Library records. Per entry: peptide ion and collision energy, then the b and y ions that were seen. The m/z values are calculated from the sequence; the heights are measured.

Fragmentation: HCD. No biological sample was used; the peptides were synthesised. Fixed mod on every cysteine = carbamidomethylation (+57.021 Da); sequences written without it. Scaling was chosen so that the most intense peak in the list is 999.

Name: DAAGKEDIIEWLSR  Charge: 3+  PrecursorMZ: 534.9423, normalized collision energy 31
175.119	102 = y1
187.071	177 = b2
258.108	37 = b3
262.151	247 = y2
281.161	30 = y4++
315.130	11 = b4
344.151	7 = b7++
345.682	4 = y5++
375.235	340 = y3
400.693	12 = b8++
402.224	6 = y6++
443.225	36 = b5
457.235	5 = b9++
561.314	816 = y4
572.267	66 = b6
644.848	26 = y10++
671.338	5 = b12++
673.359	101 = y11++
687.294	372 = b7
690.357	999 = y5
708.878	148 = y12++
744.396	5 = y13++
800.378	577 = b8
803.441	206 = y6
913.463	89 = b9
916.525	30 = y7
1031.552	52 = y8
1042.505	67 = b10
1160.595	55 = y9
1228.584	5 = b11

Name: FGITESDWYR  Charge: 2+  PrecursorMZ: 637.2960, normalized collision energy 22
175.119	54 = y1
205.097	171 = b2
318.181	235 = b3
338.182	56 = y2
419.229	138 = b4
478.709	52 = y7++
524.262	76 = y3
535.251	215 = y8++
548.271	97 = b5
563.762	24 = y9++
635.304	20 = b6
639.289	104 = y4
726.321	397 = y5
750.330	29 = b7
855.363	385 = y6
936.410	10 = b8
956.411	999 = y7
1069.495	91 = y8
1099.473	15 = b9
1126.516	129 = y9

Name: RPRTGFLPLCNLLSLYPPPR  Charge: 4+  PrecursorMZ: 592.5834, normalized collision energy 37
175.119	172 = y1
233.642	161 = y4++
272.172	53 = y2
309.184	61 = b8+++
369.224	183 = y3
414.746	253 = b7++
463.272	74 = b8++
466.277	999 = y4
475.931	41 = b12+++
519.814	330 = b9++
599.829	285 = b10++
629.341	367 = y5
656.851	957 = b11++
699.387	306 = b18+++
713.393	317 = b12++
742.425	98 = y6
769.935	91 = b13++
770.421	106 = y13++
813.451	325 = b14++
828.484	72 = b7
829.457	377 = y7
942.541	154 = y8

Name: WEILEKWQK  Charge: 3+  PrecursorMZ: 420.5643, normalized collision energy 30
147.113	999 = y1
416.240	413 = y6++
461.251	543 = y3
472.782	280 = y7++
537.303	765 = y8++
589.346	309 = y4
718.388	266 = y5
831.472	310 = y6

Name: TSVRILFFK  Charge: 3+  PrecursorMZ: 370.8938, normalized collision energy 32
147.113	999 = y1
189.087	124 = b2
222.632	23 = b4++
294.181	627 = y2
412.263	34 = y6++
441.250	250 = y3
444.257	151 = b4
461.797	170 = y7++
505.313	387 = y8++
554.334	93 = y4
557.341	76 = b5
667.418	38 = y5
670.425	76 = b6
817.493	41 = b7
823.519	33 = y6

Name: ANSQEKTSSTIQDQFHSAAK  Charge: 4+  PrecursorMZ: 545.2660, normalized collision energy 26
147.113	97 = y1
186.087	184 = b2
218.150	26 = y2
273.119	26 = b3
376.219	33 = y4
382.196	75 = y10+++
394.706	19 = y7++
452.220	101 = y8++
513.278	43 = y5
516.249	339 = y9++
550.281	38 = y15+++
572.791	249 = y10++
574.283	30 = b11++
593.295	27 = y16+++
601.615	24 = b16+++
623.315	150 = y11++
630.626	29 = b17+++
660.346	100 = y6
664.992	999 = y18+++
666.831	238 = y12++
703.007	244 = y19+++
710.347	72 = y13++
760.871	133 = y14++
788.405	68 = y7
889.439	31 = y16++
903.432	132 = y8
1031.490	134 = y9

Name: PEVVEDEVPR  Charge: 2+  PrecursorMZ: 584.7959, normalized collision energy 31
175.119	27 = y1
227.103	999 = b2
272.172	139 = y2
308.158	7 = y5++
326.171	520 = b3
371.240	108 = y3
422.214	8 = y7++
425.239	84 = b4
471.748	5 = y8++
500.283	229 = y4
536.269	6 = y9++
554.282	29 = b5
615.310	240 = y5
669.309	25 = b6
744.352	544 = y6
798.352	19 = b7
843.421	762 = y7
897.420	9 = b8
942.489	807 = y8
1071.532	319 = y9